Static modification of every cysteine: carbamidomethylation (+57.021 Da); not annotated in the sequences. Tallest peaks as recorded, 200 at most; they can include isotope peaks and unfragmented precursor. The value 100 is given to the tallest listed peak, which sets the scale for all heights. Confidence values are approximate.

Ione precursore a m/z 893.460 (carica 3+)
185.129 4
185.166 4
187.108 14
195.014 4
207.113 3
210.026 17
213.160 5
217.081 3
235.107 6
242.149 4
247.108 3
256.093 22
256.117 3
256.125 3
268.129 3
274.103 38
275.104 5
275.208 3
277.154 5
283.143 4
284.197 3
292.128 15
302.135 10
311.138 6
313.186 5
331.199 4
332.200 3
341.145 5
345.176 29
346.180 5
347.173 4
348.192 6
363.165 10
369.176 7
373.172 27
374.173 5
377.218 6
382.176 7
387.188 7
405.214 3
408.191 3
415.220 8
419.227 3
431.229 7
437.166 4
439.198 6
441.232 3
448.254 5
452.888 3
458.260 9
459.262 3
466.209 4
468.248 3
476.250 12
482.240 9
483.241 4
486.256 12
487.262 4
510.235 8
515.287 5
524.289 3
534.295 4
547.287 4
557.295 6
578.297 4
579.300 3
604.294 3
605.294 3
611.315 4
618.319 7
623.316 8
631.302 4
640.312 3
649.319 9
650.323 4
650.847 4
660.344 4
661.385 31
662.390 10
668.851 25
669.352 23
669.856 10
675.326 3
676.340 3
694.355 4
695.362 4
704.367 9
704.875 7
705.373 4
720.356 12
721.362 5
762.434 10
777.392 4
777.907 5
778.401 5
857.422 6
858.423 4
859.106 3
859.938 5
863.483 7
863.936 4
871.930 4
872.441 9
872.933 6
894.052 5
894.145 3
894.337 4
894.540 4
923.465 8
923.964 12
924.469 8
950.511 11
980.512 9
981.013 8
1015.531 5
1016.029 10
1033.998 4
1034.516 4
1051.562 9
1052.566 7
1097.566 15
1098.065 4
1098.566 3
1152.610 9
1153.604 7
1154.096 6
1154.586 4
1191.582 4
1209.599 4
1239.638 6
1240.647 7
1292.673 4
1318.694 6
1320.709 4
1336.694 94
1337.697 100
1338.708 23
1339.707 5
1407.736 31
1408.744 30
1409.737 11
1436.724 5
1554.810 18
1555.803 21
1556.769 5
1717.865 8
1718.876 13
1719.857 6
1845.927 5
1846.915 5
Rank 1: ASDVLYALGAYFAPSTTSTTPSTTKK, high
Modifications: none
Calculated mass: 2677.3487 Da
Intensity explained: 70%
Backbone bonds with an ion: 18 of 25
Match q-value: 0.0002
Order not fixed by the main ion series: A1-D3, G9-A10, P21-T24
Ions assigned: 275.208: y_2, 661.385: y_6, 331.199: y_6++, 762.434: y_7, 863.483: y_8, 950.511: y_9, 1051.562: y_10, 1152.610: y_11, 1239.638: y_12, 1336.694: y_13, 668.851: y_13++, 1407.736: y_14, 704.367: y_14++, 1554.810: y_15, 777.907: y_15++, 1717.865: y_16, 1845.927: y_18, 923.465: y_18++, 1015.531: y_20++, 274.103: b_3, 373.172: b_4, 486.256: b_5, 649.319: b_6, 720.356: b_7, 611.315: y_12-H2O++, 1318.694: y_13-H2O, 660.344: y_13-NH3++, 695.362: y_14-H2O++, 256.093: b_3-H2O, 468.248: b_5-H2O, 631.302: b_6-H2O, 345.176: a_4, 458.260: a_5, 185.129: int AL, 185.166: int VL-CO, 207.113: int YA-CO, 213.160: int VL, 235.107: int YA, 242.149: int ALG, 277.154: int LY, 283.143: int YF-CO, 292.128: int GAY, 302.135: int SDV, 311.138: int YF, 313.186: int ALGA, 348.192: int LYA, 382.176: int AYF, 387.188: int PSTT, 405.214: int YALG, 415.220: int SDVL, 439.198: int GAYF, 275.104: b_3 iso1, 346.180: a_4 iso1, 374.173: b_4 iso1, 459.262: a_5 iso1, 487.262: b_5 iso1, 650.323: b_6 iso1, 662.390: y_6 iso1, 669.352: y_13++ iso1, 669.856: y_13++ iso2, 721.362: b_7 iso1, 923.964: y_18++ iso1, 924.469: y_18++ iso2, 1016.029: y_20++ iso1, 1052.566: y_10 iso1, 1153.604: y_11 iso1, 1240.647: y_12 iso1, 1337.697: y_13 iso1, 1338.708: y_13 iso2, 1339.707: y_13 iso3, 1408.744: y_14 iso1, 1409.737: y_14 iso2, 1555.803: y_15 iso1, 1718.876: y_16 iso1, 1846.915: y_18 iso1

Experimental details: Species of origin: Arabidopsis thaliana. Immunoprecipitation and mass spectrometry of Pol IV complexes from Arabidopsis flowers. NRPD1-3xFLAG variants (wild type, CYC to AAA, YPMF to AAAA) were expressed in nrpd1-3 mutants to test association with CLSY proteins. Non-transgenic wild type controls were used for CLSY IPs. Sample conditions: material: flowers, immunoprecipitated. Peptides were generated by digestion with trypsin. The mass spectrometer was Q Exactive.